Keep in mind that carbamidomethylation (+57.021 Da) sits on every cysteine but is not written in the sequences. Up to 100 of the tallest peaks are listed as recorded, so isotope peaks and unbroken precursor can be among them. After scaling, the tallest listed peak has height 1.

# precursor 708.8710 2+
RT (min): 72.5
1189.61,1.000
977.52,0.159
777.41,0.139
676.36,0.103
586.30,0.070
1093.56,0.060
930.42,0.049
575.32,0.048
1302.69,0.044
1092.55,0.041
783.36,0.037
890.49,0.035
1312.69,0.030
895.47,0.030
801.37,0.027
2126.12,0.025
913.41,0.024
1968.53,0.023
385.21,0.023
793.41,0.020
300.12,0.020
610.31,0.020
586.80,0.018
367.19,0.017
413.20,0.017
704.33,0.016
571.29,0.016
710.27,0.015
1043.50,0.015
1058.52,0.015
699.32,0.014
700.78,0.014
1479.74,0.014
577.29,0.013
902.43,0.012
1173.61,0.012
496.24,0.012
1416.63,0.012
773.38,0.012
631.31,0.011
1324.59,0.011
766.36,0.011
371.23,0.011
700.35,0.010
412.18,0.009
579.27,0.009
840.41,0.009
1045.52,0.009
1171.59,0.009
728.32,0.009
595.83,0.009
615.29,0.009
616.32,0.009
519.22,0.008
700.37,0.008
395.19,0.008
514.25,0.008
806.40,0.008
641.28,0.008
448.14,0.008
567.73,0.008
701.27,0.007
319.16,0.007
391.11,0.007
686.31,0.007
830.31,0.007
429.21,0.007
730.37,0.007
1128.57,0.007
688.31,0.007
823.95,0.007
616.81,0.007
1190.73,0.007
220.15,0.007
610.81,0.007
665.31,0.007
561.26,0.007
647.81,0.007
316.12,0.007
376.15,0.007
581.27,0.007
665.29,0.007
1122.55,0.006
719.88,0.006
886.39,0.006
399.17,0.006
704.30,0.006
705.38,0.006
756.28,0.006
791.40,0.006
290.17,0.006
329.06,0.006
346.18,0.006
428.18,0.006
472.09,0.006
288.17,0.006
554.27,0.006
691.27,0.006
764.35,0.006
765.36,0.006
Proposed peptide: NLPDSLTTWEIK
Match confidence: 99%
Next best: n/a
Modifications: none | Molecular formula: C64H101N15O21 | Calculated monoisotopic mass: 1415.7296 Da | Precursor mass error: -1.6 ppm | Intensity explained: 63% | Backbone bonds with an ion: 8 of 11 | Neutral mass: 1415.727 Da
Interpreted peaks: 300.12 int(PDS), 371.23 y3-H2O, 413.20 int(LPDS), 514.25 int(PDSLT), 575.32 y4, 586.30 y10-H2O++, 586.80 y10-H2O++ isotope, 615.29 int(PDSLTT), 676.36 y5, 777.41 y6, 890.49 y7, 977.52 y8, 1092.55 y9, 1171.59 y10-H2O, 1189.61 y10, 1302.69 y11

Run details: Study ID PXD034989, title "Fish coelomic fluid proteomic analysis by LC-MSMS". Proteins were subjected to digestion with trypsin. Instrument for these spectra: timsTOF Pro.